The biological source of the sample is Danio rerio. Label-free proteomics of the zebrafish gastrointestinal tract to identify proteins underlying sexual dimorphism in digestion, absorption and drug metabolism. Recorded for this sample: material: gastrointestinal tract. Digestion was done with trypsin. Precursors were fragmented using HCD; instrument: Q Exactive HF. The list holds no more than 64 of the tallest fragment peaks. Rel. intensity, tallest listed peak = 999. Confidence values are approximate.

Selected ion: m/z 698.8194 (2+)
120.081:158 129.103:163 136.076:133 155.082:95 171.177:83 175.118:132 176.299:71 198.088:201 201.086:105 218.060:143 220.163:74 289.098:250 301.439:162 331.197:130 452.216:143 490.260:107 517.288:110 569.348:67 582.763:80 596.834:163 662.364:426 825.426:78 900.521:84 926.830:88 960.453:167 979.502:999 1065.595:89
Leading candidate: GC(+57.02)AEPGYPGVYAR - 0.99
PTMs: carbamidomethylation on C2
Elemental formula: C61H89N17O19S
Theoretical neutral mass: 1395.6241 Da
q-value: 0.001
From protein: Uncharacterized protein LOC641564 precursor (zgc:123295, A0A8M1N826)
Residues: 244-256
Precursor neutral mass: 1395.624 Da
Fragment assignments:
| m/z | ion |
|---|---|
| 136.076 | Y immonium |
| 155.082 | internal-PG |
| 175.118 | y1 |
| 201.086 | internal-AE |
| 218.060 | b2 |
| 289.098 | b3 |
| 490.260 | y9 2+ |
| 662.364 | y6 |
| 825.426 | y7 |
| 979.502 | y9 |